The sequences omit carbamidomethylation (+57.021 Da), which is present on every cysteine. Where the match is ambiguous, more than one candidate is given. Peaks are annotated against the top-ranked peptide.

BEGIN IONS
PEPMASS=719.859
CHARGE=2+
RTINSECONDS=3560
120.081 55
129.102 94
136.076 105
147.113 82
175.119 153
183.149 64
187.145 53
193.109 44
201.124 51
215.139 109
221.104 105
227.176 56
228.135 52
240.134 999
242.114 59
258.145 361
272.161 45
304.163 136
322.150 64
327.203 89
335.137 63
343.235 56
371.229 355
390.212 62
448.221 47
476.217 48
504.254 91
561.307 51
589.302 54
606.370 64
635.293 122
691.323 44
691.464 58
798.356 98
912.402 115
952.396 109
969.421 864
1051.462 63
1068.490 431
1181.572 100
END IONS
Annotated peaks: imm. Y at 136.076; y1 at 175.119; LL internal at 227.176; b2-H2O at 240.134; b2 at 258.145; GNY internal at 335.137; a3 at 343.235; b3 at 371.229; y4 at 390.212; y5 at 504.254; y6 at 635.293; y7 at 798.356; y8 at 912.402; y9-NH3 at 952.396; y9 at 969.421; y10-NH3 at 1051.462; y10 at 1068.490; y11 at 1181.572
Candidate peptides: {"[Carbamyl]-TLLVGNYMNAGSR": "99%"}
Bond coverage: 9 of 12
Species: Homo sapiens
Measured neutral mass: 1437.703 Da
Order not shown by the fragments: T1-L2, A10-S12

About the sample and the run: The sample material stems from Homo sapiens. Recorded for this sample: clinical group: histologically normal; time: adult; material: monocytes; extract: basic reversed-phase peptide fractionation; method: basic reversed-phase fractionation, LTQ Orbitrap Elite; fraction: 18. Peptides were fragmented with HCD.